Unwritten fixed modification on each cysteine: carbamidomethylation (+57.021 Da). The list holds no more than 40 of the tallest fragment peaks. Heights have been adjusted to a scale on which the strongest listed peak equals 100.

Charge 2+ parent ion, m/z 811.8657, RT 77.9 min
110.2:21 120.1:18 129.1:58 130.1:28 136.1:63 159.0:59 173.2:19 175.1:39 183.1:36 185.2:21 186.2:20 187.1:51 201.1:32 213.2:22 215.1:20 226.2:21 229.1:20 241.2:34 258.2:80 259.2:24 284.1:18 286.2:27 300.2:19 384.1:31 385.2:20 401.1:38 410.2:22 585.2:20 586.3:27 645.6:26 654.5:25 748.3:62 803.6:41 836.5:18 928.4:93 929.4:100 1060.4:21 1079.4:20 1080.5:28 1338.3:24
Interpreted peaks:
136.1 immonium Y
175.1 y1
258.2 a2
286.2 b2
401.1 b3
928.4 y7
Putative peptide: WVDYMPNPQMWR, 0.90
Mods: none | Formula: C75H103N19O18S2 | Precursor mass error: -0.1 ppm | Explained intensity: 25% | Backbone bonds with an ion: 4 of 11 | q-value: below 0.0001 | Taxon: Salmonella phage | Residues the ladder does not order: W1-V2, Y4-M5, P6-W11

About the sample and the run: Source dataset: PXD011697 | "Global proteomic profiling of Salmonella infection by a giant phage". The origin of the sample is Salmonella phage SPN3US. Conditions of this sample: material: cells; medium: M9CA medium with glucose. For digestion, trypsin was used. The mass spectrometer used for acquisition was Orbitrap Fusion Lumos. Fragment tolerance: 0.5 m/z.